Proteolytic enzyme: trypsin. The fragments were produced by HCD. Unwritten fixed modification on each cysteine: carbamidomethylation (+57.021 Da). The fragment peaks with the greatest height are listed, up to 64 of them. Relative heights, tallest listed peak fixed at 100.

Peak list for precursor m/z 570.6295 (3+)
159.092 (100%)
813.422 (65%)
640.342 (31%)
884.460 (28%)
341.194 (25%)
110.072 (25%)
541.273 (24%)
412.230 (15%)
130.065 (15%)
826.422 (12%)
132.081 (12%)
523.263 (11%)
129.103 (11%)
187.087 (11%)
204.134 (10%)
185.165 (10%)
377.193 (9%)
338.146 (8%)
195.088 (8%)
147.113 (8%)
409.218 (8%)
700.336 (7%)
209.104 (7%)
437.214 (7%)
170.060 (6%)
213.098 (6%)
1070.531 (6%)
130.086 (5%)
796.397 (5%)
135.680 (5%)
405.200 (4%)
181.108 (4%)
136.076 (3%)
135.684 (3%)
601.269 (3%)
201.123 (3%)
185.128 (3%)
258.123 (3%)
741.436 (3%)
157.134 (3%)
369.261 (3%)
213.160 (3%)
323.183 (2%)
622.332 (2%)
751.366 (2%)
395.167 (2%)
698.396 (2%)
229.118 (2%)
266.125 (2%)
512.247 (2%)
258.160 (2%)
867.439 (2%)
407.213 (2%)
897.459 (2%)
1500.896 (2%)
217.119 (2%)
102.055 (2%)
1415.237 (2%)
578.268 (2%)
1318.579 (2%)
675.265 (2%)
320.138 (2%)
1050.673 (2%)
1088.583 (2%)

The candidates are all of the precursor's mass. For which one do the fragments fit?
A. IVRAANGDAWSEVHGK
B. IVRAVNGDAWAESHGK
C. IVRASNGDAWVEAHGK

Result: C, IVRASNGDAWVEAHGK.

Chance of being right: 0.99
Identified fragments: 102.055: imm E, 110.072: imm H, 129.103: y(1)-H2O, 130.086: y(1)-NH3, 147.113: y(1), 159.092: imm W, 181.108: int(AH-CO), 185.165: a(2), 195.088: int(HG), 201.123: int(VE-CO), 204.134: y(2), 209.104: int(AH), 213.160: b(2), 229.118: int(VE), 258.123: int(AW), 266.125: int(AHG), 320.138: int(EAH-H2O), 323.183: y(3)-H2O, 338.146: int(EAH), 341.194: y(3), 369.261: b(3), 395.167: int(EAHG), 405.200: y(7)-NH3++, 407.213: b(8)++, 412.230: y(4), 437.214: int(VEAH), 523.263: y(5)-H2O, 541.273: y(5), 622.332: y(6)-H2O, 640.342: y(6), 698.396: b(7), 796.397: b(8)-NH3, 813.422: b(8), 826.422: y(7), 867.439: b(9)-NH3, 884.460: b(9), 897.459: y(8), 1070.531: b(10)